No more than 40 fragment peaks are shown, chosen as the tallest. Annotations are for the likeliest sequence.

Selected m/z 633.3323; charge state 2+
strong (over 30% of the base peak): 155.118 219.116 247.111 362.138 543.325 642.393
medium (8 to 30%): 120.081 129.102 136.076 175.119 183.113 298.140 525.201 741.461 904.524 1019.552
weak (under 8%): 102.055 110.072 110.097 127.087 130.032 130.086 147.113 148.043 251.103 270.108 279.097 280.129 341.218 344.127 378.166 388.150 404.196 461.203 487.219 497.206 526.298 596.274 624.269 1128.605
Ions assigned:
219.116	a2+
543.325	y5+
642.393	y6+
362.138	b3+
247.111	b2+
741.461	y7+
1019.552	y9+
904.524	y8+
136.076	imm. Y
175.119	y1+
298.140	b3-CH4SO+
525.201	b4+
183.113	b2-CH4SO+
526.298	y5-NH3+
497.206	a4+
378.166	internal-VDY
461.203	b4-CH4SO+
279.097	internal-DY
344.127	b3-H2O+
251.103	internal-DY-CO
624.269	b5+
596.274	a5+
Rank 1: M[Oxidation]VDYVVPTGIR - very high
Calculated mass: 1264.6486 Da; Matched intensity: 76%; Organism: Aliivibrio salmonicida; Precursor neutral mass: 1264.650 Da

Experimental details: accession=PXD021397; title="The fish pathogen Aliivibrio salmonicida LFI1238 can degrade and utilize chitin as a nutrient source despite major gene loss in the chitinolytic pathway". Sample organism: Aliivibrio salmonicida LFI1238. Sample details: strain: LFI1238; medium: minimal medium with 1% beta-chitin as sole carbon source; time: mid-exponential phase. Protease for the digest: trypsin. Fragmentation by HCD; spectra measured on Q Exactive.